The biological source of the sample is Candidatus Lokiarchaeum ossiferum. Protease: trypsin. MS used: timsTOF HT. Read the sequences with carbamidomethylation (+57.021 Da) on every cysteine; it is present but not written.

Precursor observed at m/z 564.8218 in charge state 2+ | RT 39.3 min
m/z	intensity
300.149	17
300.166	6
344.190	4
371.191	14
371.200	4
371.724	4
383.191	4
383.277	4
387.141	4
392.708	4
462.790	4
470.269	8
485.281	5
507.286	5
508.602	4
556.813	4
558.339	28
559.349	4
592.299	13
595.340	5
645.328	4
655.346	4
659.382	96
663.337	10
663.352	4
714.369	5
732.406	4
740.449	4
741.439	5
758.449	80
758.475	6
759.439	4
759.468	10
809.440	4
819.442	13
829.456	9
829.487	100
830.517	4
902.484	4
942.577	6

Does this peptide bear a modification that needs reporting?
No modification to report.

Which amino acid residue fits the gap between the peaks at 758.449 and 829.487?
For a gap of 71.038, the match is alanine (A), with residue mass 71.037.

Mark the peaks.
y5: 558.339
y6 +T: 659.382
y7 +V: 758.449
y8 +A: 829.487
y9 +I: 942.577
b3 +DAI: 300.149
b4 +A: 371.191
b5 +V: 470.269
y7-H2O: 740.449
y7-NH3: 741.439
y9-H2O²⁺: 462.790

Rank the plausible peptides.
DAIAVTGNVLR
Conf.: 99%

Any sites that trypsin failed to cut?
No missed sites.

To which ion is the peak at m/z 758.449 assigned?
Assignment for m/z 758.449: y7, i.e. the last 7 residues (VTGNVLR), charge 1+.